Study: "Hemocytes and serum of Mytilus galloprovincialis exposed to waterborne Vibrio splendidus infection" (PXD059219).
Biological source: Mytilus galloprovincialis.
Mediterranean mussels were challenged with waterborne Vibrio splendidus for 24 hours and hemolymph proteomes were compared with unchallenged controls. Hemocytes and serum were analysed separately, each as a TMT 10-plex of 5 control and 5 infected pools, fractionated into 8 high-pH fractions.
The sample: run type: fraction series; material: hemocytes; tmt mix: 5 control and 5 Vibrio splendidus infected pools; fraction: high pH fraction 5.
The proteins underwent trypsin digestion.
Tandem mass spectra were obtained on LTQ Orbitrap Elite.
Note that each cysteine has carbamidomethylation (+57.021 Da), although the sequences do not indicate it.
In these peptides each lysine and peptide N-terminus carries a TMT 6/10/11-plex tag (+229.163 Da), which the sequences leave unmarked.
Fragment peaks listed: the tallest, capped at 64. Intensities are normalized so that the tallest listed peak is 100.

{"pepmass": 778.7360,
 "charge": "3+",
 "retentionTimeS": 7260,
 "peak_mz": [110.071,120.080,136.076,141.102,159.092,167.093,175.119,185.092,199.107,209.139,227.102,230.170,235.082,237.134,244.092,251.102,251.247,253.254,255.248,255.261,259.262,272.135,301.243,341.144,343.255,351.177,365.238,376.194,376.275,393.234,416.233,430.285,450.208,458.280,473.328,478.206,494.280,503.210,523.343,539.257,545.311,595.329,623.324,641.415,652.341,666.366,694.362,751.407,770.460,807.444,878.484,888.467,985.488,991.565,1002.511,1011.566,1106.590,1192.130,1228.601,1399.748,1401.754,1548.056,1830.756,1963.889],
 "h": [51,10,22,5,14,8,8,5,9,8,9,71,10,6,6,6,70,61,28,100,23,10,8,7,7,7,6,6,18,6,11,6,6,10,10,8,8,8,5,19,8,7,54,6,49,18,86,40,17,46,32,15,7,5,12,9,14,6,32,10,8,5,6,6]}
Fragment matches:
110.071: H immonium
136.076: Y immonium
175.119: y1
199.107: internal PE-28
209.139: internal HV-28
227.102: internal PE
230.170: tag ion
237.134: internal HV
244.092: internal EN
251.102: internal YS
272.135: y2-17
341.144: internal PEN
351.177: internal NHV
365.238: a1
376.194: y3
393.234: b1
478.206: internal PENH
494.280: b2
539.257: y4
595.329: a3
623.324: b3
652.341: y5
666.366: a4
694.362: b4
751.407: y6
807.444: b5
878.484: b6
888.467: y7
985.488: y8-17
991.565: b7
1002.511: y8
1106.590: b8
1228.601: y10
Proposed sequence: YTEAIALDPENHVLYSNR
How sure: high, 99%
Calculated monoisotopic mass: 2333.1855 Da; Share of listed intensity explained: 58%; Backbone bonds with an ion: 15 of 17; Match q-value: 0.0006; Protein: Stress-induced-phosphoprotein 1 (MGAL_10B006565, A0A8B6HJH3); Location: 32-49; Organism: Mytilus galloprovincialis; Measured neutral mass: 2333.186 Da